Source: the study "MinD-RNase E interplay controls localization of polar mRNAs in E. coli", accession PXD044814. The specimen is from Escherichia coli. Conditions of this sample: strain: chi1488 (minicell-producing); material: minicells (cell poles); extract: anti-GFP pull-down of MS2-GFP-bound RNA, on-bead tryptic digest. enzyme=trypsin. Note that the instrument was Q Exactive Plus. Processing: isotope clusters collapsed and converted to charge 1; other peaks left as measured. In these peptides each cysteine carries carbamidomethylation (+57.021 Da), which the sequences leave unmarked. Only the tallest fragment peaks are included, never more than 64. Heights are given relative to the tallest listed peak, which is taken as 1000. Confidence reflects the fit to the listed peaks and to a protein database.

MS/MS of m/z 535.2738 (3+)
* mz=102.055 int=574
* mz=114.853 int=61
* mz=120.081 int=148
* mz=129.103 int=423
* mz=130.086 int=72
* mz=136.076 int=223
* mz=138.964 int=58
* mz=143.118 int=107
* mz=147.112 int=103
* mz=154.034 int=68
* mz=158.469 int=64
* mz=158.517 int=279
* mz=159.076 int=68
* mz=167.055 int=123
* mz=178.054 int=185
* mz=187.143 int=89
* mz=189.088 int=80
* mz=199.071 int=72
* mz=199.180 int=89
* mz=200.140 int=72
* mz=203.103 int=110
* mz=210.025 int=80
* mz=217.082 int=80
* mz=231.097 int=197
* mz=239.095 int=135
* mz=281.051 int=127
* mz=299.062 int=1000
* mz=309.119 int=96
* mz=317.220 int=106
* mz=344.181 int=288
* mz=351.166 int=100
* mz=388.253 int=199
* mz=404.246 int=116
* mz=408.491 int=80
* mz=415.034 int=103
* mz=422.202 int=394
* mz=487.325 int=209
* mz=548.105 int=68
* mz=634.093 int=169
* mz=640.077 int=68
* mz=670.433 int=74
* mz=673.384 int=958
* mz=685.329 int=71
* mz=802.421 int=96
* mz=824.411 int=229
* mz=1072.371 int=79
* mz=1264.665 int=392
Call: TEIIEESEGEVAGIK
Estimated probability: 99%
Monoisotopic mass: 1602.7988 Da; Error: +0.5 ppm; Intensity explained: 39%; Cleavages seen: 8 of 14; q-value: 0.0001; Source protein: Peptide chain release factor 2 (prfB, P66024)
Peak assignments:
147.112 y1
317.220 y3
388.253 y4
487.325 y5
673.384 y7
802.421 y8
231.097 b2
344.181 b3
129.103 y1-H2O
130.086 y1-NH3
203.103 a2
102.055 imm E